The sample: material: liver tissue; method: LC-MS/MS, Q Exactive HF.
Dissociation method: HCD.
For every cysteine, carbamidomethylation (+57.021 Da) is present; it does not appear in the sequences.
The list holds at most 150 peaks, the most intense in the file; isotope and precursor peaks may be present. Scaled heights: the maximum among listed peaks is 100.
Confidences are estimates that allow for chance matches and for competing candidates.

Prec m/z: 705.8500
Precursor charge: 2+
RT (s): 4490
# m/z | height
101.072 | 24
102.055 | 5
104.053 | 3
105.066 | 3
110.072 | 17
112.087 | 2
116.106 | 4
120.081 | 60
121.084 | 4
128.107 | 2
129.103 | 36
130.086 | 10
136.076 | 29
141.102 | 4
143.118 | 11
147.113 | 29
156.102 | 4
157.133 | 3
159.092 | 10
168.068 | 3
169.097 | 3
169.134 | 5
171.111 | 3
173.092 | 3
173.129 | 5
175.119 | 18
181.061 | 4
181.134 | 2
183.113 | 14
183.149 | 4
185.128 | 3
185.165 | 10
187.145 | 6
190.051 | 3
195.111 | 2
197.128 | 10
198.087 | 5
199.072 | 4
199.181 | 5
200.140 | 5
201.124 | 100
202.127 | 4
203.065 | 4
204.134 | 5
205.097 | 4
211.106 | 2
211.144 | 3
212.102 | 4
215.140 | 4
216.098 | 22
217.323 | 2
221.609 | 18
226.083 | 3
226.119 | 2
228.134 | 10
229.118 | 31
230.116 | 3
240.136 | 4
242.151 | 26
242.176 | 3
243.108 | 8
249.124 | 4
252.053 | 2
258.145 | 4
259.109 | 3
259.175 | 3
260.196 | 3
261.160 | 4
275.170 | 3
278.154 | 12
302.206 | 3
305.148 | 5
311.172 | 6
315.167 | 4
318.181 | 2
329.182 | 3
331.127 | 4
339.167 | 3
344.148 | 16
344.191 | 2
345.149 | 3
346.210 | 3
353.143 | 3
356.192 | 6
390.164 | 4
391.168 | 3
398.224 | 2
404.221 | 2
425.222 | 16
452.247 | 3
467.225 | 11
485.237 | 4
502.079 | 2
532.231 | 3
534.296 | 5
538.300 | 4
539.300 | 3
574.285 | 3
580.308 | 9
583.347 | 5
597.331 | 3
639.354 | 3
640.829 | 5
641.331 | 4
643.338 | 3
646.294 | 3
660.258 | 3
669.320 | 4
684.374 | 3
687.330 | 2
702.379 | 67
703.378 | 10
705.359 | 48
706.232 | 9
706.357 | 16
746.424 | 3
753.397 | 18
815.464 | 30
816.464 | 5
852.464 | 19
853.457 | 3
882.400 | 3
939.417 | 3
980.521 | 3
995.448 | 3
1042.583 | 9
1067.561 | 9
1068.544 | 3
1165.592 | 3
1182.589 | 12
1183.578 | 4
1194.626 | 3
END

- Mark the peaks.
  147.113 y(1) +K
278.154 y(2) +M
425.222 y(3) +F
538.300 y(4) +L
639.354 y(5) +T
753.397 y(6) +N
852.464 y(7) +V
980.521 y(8) +Q
1067.561 y(9) +S
1182.589 y(10) +D
229.118 b(2) +DL
344.148 b(3) +D
129.103 y(1)-18
130.086 y(1)-17
211.106 b(2)-18
201.124 a(2)
311.172 internal NTL-18
315.167 internal SQV
329.182 internal NTL
331.127 internal DSQ
101.072 imm. Q
104.053 imm. M
120.081 imm. F
121.084 imm. F 13C
202.127 a(2) 13C
345.149 b(3) 13C
539.300 y(4) 13C

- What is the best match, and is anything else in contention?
  DLDSQVNTLFMK 0.99

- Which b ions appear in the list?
  b2 and b3.